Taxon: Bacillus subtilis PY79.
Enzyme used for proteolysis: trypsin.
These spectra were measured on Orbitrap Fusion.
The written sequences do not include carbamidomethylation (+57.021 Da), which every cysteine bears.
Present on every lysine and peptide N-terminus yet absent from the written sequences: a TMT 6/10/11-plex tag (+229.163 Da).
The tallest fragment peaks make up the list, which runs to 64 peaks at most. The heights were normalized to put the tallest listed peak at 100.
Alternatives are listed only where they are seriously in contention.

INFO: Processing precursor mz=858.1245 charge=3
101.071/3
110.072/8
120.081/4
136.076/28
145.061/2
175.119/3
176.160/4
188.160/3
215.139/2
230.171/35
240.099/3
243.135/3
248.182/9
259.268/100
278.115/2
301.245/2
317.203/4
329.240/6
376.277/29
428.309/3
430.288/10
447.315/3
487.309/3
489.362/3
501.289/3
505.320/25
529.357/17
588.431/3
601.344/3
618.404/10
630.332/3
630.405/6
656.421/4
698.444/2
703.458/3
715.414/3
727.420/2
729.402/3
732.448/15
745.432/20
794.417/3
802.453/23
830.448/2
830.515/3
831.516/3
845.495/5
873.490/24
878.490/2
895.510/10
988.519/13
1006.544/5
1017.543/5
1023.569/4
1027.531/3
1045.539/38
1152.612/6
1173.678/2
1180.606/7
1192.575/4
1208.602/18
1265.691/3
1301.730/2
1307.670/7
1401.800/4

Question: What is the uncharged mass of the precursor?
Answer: Taking the proton mass 1.00728 off the m/z and then multiplying by 3 gives 2571.352 Da.

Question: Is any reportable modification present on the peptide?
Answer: Yes; deamidation on N8.

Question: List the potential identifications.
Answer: SLVTDGAN[Deamidated]GYVIEQYNIEK
Match confidence: confident

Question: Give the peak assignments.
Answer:
Q immonium	101.071
Y immonium	136.076
int IE-CO	215.139
intact tag	230.171
int IE	243.135
int YN	278.115
b1	317.203
y1	376.277
b2	430.288
y2-H2O	487.309
y2	505.320
b3	529.357
y3	618.404
b4	630.405
y4-NH3	715.414
b5-H2O	727.420
y4	732.448
b5	745.432
b6	802.453
a7	845.495
b7	873.490
y5-NH3	878.490
y5	895.510
b8	988.519
y6-NH3	1006.544
a9	1017.543
y6	1023.569
b9-H2O	1027.531
b9	1045.539
y7	1152.612
a10	1180.606
b10	1208.602
y8	1265.691
b11	1307.670

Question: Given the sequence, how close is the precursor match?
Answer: The expected m/z is 858.1231, making the error +1.7 ppm.

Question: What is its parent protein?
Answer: Poly(glycerol-phosphate) alpha-glucosyltransferase (tagE, P13484), residues 459 to 477.